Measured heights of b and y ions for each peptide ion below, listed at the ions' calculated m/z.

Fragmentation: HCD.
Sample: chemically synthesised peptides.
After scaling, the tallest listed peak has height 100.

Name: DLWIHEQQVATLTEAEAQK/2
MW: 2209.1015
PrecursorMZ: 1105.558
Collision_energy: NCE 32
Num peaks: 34
147.113 19 y1
275.171 28 y2
346.208 45 y3
415.198 85 b3
475.251 21 y4
528.282 18 b4
546.288 40 y5
575.288 12 b9++
610.807 11 b10++
661.330 19 b11++
665.341 38 b5
675.331 27 y6
708.870 17 y13++
768.396 13 b13++
776.378 55 y7
794.383 50 b6
841.921 100 y15++
889.463 23 y8
898.463 32 y16++
922.442 27 b7
990.510 42 y9
991.503 24 y17++
1050.500 51 b8
1061.547 60 y10
1149.569 43 b9
1160.616 30 y11
1220.606 34 b10
1288.674 21 y12
1321.654 22 b11
1416.733 55 y13
1434.738 15 b12
1545.776 54 y14
1664.828 21 b14
1682.834 57 y15

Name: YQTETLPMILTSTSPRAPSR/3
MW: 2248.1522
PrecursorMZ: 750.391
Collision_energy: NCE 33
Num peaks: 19
175.119 6 y1
292.129 31 b2
359.204 3 y3
393.177 6 b3
430.241 3 y4
530.281 3 y10++
586.823 5 y11++
643.365 5 y12++
708.885 5 y13++
757.411 100 y14++
813.953 17 y15++
864.477 28 y16++
928.999 17 y17++
958.506 3 y9
979.522 71 y18++
1043.552 3 y19++
1059.554 2 y10
1172.638 2 y11
1513.816 1 y14

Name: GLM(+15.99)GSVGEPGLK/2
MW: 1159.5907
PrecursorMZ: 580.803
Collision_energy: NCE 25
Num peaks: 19
147.113 7 y1
171.113 11 b2
260.197 5 y2
318.148 18 b3
375.170 7 b4
414.271 38 y4
462.202 9 b5
495.750 100 y10++
552.292 7 y11++
561.270 7 b6
600.335 53 y6
618.292 3 b7
699.404 27 y7
747.334 8 b8
786.436 17 y8
843.457 74 y9
901.408 1 b10
990.492 18 y10
1014.492 6 b11

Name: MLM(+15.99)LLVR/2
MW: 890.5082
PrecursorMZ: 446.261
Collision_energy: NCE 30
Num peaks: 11
175.119 22 y1
245.132 22 b2
274.187 15 y2
324.199 10 y5++
380.741 16 y6++
387.271 31 y3
392.167 15 b3
500.355 82 y4
505.251 3 b4
647.391 100 y5
760.475 28 y6

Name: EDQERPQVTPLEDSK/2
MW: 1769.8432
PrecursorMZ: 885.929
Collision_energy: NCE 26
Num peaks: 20
147.113 14 y1
234.145 59 y2
349.172 24 y3
478.214 14 y4
591.298 6 y5
635.344 9 y11++
658.279 14 b5
688.351 69 y6
763.894 100 y13++
789.399 24 y7
821.408 20 y14++
883.390 6 b7
982.459 30 b8
1083.506 70 b9
1113.579 15 y10
1269.680 5 y11
1293.643 19 b11
1422.686 31 b12
1537.713 84 b13
1624.745 17 b14

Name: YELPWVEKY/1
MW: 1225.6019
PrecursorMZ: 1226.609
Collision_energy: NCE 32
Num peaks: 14
293.113 42 b2
310.176 27 y2
406.197 17 b3
439.219 13 y3
503.250 17 b4
538.287 28 y4
689.329 18 b5
724.366 9 y5
788.398 27 b6
821.419 100 y6
917.440 8 b7
934.503 23 y7
1045.535 3 b8
1063.546 4 y8

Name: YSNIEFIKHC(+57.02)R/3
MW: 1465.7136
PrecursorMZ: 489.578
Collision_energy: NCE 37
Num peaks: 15
175.119 42 y1
236.608 7 y3++
251.103 17 b2
300.655 5 y4++
335.150 33 y2
430.732 26 y6++
472.209 88 y3
495.253 17 y7++
551.795 21 y8++
600.303 100 y4
652.332 20 y10++
713.388 60 y5
860.456 80 y6
989.499 69 y7
1102.583 6 y8

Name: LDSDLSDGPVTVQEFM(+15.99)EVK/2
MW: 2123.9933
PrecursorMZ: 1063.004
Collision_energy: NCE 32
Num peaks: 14
147.113 33 y1
229.118 79 b2
246.181 19 y2
316.150 64 b3
431.177 100 b4
522.259 19 y4
544.261 16 b5
669.328 37 y5
798.370 24 y6
803.342 14 b8
1025.497 28 y8
1126.545 37 y9
1322.666 21 y11
1494.714 18 y13

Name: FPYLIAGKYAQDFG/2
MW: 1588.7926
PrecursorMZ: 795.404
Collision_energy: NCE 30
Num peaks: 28
223.108 31 y2
245.128 91 b2
338.135 7 y3
408.192 100 b3
466.193 10 y4
521.276 83 b4
537.230 5 y5
562.811 2 b10++
626.840 6 b11++
634.360 32 b5
684.353 27 b12++
700.294 7 y6
705.397 17 b6
721.869 8 y13++
757.888 3 b13++
762.419 5 b7
828.389 9 y7
885.410 49 y8
890.513 7 b8
956.447 76 y9
1053.577 8 b9
1069.531 52 y10
1124.614 11 b10
1182.615 26 y11
1252.672 6 b11
1345.679 20 y12
1367.699 7 b12
1442.731 2 y13

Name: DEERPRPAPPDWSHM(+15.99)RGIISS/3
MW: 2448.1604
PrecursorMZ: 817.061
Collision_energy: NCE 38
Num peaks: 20
106.050 7 y1
193.082 15 y2
245.077 13 b2
392.191 13 b6++
458.737 3 y8++
476.236 10 b8++
524.762 5 b9++
530.221 15 b4
573.289 17 b10++
630.802 100 b11++
632.373 6 y6
701.333 3 y12++
723.842 5 b12++
767.358 19 b13++
783.374 6 b6
835.887 7 b14++
916.467 5 y8
960.481 4 y17++
1038.531 4 y18++
1189.578 4 y10

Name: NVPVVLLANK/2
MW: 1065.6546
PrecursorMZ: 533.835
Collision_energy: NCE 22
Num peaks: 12
214.119 24 b2
261.156 1 y2
311.171 1 b3
332.193 1 y3
410.240 1 b4
427.279 100 y8++
445.277 1 y4
476.813 1 y9++
558.361 2 y5
657.429 4 y6
756.498 1 y7
853.551 75 y8

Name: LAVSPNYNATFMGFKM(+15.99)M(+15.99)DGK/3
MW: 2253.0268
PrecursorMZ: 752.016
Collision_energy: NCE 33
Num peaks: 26
147.113 6 y1
185.128 100 b2
204.134 27 y2
284.197 23 b3
319.161 5 y3
371.229 13 b4
466.197 8 y4
612.267 2 y10++
613.232 9 y5
662.790 2 y11++
698.309 5 y12++
741.327 5 y6
755.330 8 y13++
836.862 13 y14++
888.395 2 y7
893.883 12 y15++
942.410 28 y16++
945.417 18 y8
985.926 12 y17++
1035.460 5 y18++
1076.457 11 y9
1178.584 2 b11
1223.526 9 y10
1324.573 9 y11
1395.611 5 y12
1509.653 2 y13

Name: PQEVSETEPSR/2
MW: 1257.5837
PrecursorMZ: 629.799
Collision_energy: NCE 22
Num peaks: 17
175.119 3 y1
226.119 91 b2
355.161 52 b3
359.204 39 y3
454.230 53 b4
488.246 13 y4
541.262 10 b5
581.273 22 y10++
589.294 28 y5
670.304 11 b6
718.337 17 y6
771.352 5 b7
805.369 77 y7
900.395 16 b8
904.437 47 y8
1033.480 100 y9
1161.538 9 y10

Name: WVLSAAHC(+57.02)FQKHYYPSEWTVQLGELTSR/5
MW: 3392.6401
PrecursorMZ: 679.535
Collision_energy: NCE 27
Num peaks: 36
175.119 4 y1
238.645 1 y4++
262.151 6 y2
286.155 24 b2
303.166 1 y5++
331.677 1 y6++
363.199 18 y3
388.219 5 y7++
399.239 3 b3
452.248 7 y8++
476.283 22 y4
486.271 1 b4
501.783 2 y9++
557.308 1 b5
605.325 16 y5
628.345 1 b6
659.314 2 b16+++
662.347 100 y6
702.328 5 b17+++
764.355 5 b18+++
775.431 38 y7
798.037 10 b19+++
814.893 1 b13++
831.060 1 b20+++
873.746 1 b21+++
896.425 7 b14++
903.489 27 y8
911.441 2 b22+++
944.951 1 b15++
946.454 1 y23+++
988.467 2 b16++
1002.558 2 y9
1052.989 9 b17++
1146.028 5 b18++
1196.552 5 b19++
1246.086 2 b20++